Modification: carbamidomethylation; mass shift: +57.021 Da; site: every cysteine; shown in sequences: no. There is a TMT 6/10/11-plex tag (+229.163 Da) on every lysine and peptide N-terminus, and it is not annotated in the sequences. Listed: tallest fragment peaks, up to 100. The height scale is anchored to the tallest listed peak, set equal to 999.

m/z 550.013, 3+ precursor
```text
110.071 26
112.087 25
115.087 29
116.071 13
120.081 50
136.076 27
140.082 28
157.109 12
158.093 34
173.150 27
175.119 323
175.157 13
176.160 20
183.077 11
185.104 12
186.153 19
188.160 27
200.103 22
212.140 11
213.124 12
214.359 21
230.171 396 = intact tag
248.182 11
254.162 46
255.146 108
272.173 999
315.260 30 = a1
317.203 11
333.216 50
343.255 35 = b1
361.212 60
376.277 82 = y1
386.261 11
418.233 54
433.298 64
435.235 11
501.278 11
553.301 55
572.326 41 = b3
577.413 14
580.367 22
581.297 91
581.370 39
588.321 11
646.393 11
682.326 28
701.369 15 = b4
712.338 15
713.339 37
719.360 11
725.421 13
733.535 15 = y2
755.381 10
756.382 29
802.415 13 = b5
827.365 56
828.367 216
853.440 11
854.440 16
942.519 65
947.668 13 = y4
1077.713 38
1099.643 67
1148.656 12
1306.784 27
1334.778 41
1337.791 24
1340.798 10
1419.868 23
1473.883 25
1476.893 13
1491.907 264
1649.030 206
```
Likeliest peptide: LNDETIKK [0.90]
Modified residues: only the fixed ones; Chemical formula: C65[13C]12H133N14[15N]3O21; Calculated mass: 1647.0176 Da; Intensity explained: 15%; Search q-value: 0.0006; Protein match: E3 ubiquitin-protein ligase MYCBP2 (MYCBP2, O75592); Neutral mass: 1647.017 Da; Residues whose order the peaks leave open: N2-D3

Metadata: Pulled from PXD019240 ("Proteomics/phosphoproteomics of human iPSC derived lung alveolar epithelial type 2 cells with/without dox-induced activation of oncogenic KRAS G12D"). Sample origin: Homo sapiens. Recorded for this sample: strain: iPSC line with NKX2-1 GFP and SFTPC tdTomato reporters; material: iPSC-derived alveolar epithelial type 2 cells; genotype: doxycycline-inducible KRAS G12D in AAVS1; extract: whole proteome; tmt mix: doxycycline vs vehicle. The digestion used trypsin. Spectra were acquired on Q Exactive HF-X. Fragment m/z values are singly charged equivalents where a charge could be assigned, and as recorded otherwise.